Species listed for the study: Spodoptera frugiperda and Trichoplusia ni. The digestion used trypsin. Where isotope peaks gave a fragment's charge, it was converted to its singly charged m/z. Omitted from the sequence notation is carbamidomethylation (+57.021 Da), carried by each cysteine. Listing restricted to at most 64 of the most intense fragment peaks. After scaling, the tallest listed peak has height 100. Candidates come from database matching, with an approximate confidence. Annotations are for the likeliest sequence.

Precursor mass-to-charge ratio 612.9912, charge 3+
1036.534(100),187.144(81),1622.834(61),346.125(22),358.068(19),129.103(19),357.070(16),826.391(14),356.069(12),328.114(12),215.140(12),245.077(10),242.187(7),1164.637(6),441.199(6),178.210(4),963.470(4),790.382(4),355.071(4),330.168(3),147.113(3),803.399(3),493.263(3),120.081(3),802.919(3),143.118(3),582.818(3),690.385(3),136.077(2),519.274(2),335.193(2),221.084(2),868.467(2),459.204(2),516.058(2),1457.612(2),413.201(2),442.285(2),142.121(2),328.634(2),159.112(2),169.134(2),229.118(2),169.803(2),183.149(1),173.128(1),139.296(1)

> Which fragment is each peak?
1036.534 -> y10 | 187.144 -> a2 | 1622.834 -> y15 | 346.125 -> int(DET) | 129.103 -> y1-H2O | 826.391 -> y8 | 328.114 -> int(DET-H2O) | 215.140 -> b2 | 245.077 -> int(DE) | 242.187 -> int(LK) | 1164.637 -> y11 | 441.199 -> b4-H2O | 330.168 -> b3 | 147.113 -> y1 | 803.399 -> y15-NH3^2 | 493.263 -> y5 | 120.081 -> F immonium | 802.919 -> y15-H2O^2 | 582.818 -> y11^2 | 335.193 -> y3 | 868.467 -> y16^2 | 459.204 -> b4 | 229.118 -> int(ID)

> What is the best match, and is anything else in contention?
1. TIDETLKPIGEFSASTK [very strong]

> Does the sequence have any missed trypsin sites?
The peptide contains none.

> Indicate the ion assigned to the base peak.
Assignment for m/z 1036.534: y10, i.e. the last 10 residues (PIGEFSASTK), charge 1+.

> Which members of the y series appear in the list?
y1, y3, y5, y8, y10, y11, y15 and y16.